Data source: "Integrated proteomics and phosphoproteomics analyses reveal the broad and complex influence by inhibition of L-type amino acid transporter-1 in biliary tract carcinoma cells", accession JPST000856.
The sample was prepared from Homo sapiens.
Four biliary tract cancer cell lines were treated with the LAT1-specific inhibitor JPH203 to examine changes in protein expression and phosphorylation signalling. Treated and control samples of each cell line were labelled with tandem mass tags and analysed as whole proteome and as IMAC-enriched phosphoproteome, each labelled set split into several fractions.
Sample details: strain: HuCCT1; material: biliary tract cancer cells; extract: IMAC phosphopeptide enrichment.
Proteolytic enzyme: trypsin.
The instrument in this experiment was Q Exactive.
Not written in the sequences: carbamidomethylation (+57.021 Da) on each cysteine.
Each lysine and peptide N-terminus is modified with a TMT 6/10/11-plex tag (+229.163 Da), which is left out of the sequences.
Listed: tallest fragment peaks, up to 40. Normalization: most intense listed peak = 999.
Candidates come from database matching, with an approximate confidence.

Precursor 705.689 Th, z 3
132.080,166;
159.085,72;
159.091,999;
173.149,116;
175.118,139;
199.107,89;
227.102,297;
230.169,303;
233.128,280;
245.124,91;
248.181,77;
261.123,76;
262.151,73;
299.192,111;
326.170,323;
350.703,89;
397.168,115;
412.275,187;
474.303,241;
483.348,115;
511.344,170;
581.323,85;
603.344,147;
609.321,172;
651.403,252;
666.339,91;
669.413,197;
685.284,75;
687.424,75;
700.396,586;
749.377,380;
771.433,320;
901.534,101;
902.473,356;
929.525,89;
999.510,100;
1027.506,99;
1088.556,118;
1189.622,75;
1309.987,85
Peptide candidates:
1. S[+79.9663]LVGTPYWMAPEVISR, confident
Modifications: phosphorylation on S1
Theoretical neutral mass: 2114.0475 Da
Share of listed intensity explained: 82%
Bond coverage: 11 of 15
Residues whose order the peaks leave open: L2-V3, T5-Y7, V13-I14
Explained peaks: W immonium = 159.09; y(6)+ = 700.40; b(5)-H2O+ = 749.38; y(8)+ = 902.47; PEV internal = 326.17; y(7)+ = 771.43; tag ion = 230.17; PE internal = 227.10; PY-CO internal = 233.13; y(4)+ = 474.30; b(5)-H3PO4+ = 669.41; b(2)-H3PO4+ = 412.28; b(3)+ = 609.32; b(3)-H3PO4+ = 511.34; y(5)+ = 603.34; y(1)+ = 175.12; y(9)+ = 1088.56; b(1)+ = 397.17; a(7)+ = 999.51; b(7)+ = 1027.51; y(2)-NH3+ = 245.12; b(4)+ = 666.34; TP internal = 199.11; y(6)++ = 350.70; b(7)-H3PO4+ = 929.53; a(3)+ = 581.32; PY internal = 261.12; y(2)+ = 262.15